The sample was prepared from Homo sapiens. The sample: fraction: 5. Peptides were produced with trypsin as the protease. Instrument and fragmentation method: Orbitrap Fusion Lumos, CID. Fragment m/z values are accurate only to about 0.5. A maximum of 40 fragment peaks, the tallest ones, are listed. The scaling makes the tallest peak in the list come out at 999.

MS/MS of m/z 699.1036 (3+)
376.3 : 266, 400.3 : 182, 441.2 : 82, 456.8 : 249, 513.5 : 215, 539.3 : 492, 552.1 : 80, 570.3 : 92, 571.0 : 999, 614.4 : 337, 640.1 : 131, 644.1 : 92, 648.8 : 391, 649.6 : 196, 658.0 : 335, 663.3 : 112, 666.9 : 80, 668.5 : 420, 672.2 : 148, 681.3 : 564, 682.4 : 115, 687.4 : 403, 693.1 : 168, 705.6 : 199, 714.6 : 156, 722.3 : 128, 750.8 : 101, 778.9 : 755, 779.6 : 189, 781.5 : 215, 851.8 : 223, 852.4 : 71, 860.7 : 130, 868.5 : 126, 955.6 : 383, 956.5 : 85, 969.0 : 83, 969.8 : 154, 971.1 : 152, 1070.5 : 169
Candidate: (tmt)-K(tmt)VILIVGFMEMK(tmt), probability 95%
Elemental formula: C90[13C]12H174N17[15N]3O21S2
Calculated monoisotopic mass: 2094.2917 Da
Error: -1.3 ppm
Protein: Isoform 2 of Rho guanine nucleotide exchange factor 26 (ARHGEF26, Q96DR7-3)
Order taken from the database: K1-V2, V6-M11
Peak labels:
ion	m/z
y1	376.3
b3^2+	400.3
b4^2+	456.8
b5^2+	513.5
y9^2+	648.8
b2-H2O	668.5
precursor-H2O^3+	693.1
y10^2+	705.6
b3-H2O	781.5
b11-NH3^2+	852.4
b11^2+	860.7
y7	1070.5